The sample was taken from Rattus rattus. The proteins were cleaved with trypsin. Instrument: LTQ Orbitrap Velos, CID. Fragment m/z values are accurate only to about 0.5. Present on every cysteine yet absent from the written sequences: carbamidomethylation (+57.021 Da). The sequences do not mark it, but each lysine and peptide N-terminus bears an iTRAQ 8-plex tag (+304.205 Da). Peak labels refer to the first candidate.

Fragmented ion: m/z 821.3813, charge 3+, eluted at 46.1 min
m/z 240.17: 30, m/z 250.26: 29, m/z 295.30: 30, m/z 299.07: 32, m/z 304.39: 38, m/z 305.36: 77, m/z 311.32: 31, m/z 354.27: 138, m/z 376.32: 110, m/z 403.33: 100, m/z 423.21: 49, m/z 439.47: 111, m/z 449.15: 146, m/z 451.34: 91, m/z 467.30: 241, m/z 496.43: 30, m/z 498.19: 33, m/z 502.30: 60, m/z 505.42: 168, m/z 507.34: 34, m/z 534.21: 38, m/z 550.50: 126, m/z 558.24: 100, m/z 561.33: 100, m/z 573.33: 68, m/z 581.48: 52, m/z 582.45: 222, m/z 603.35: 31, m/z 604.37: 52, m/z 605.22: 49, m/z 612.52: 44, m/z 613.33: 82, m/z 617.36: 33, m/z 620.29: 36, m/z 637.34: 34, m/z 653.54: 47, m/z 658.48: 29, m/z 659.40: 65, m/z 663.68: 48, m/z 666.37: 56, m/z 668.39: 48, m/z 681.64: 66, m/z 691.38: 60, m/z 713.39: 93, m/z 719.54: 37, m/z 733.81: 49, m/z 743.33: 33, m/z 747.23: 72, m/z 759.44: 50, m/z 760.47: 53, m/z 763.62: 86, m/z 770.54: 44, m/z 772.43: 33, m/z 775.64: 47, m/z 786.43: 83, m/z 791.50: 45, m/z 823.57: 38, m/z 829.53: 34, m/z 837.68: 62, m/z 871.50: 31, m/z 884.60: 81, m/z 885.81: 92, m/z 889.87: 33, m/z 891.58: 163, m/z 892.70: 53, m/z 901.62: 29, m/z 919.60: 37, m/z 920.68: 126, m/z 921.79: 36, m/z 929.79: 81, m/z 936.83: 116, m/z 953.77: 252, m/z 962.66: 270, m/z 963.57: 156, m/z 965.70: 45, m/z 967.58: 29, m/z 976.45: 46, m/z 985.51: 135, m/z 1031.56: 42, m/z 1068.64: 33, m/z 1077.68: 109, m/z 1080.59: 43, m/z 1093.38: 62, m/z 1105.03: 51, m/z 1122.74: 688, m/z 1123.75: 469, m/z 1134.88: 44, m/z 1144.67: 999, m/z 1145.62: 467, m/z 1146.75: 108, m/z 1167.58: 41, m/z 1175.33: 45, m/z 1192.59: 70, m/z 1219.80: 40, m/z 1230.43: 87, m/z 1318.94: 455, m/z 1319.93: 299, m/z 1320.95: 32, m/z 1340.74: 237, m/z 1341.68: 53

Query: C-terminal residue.
The residue is arginine (R).

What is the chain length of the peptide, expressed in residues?
It has 18 residues.

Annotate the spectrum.
  376.32 b1+
  403.33 y3+
  505.42 b2+
  763.62 b11-H2O++ or b4+
  786.43 y13++
  891.58 b5+
  892.70 b5+ iso1
  919.60 y7+
  962.66 b6+
  963.57 b6+ iso1
  1122.74 b7+
  1123.75 b7+ iso1
  1144.67 y9+ or b17++
  1219.80 b8+
  1318.94 b9+
  1319.93 b9+ iso1
  1340.74 y11+
  1341.68 y11+ iso1

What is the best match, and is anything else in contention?
AEEEQACPVPQEEEEEVR 98%

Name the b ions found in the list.
b1, b2, b5, b6, b7, b8 and b9.

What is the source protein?
Adiponectin receptor 1 (Adipor1, Q6P746, Rattus norvegicus), residues 48 to 65.

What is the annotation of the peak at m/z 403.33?
For m/z 403.33, the assignment is y3+: the last 3 residues (EVR), charge 1+.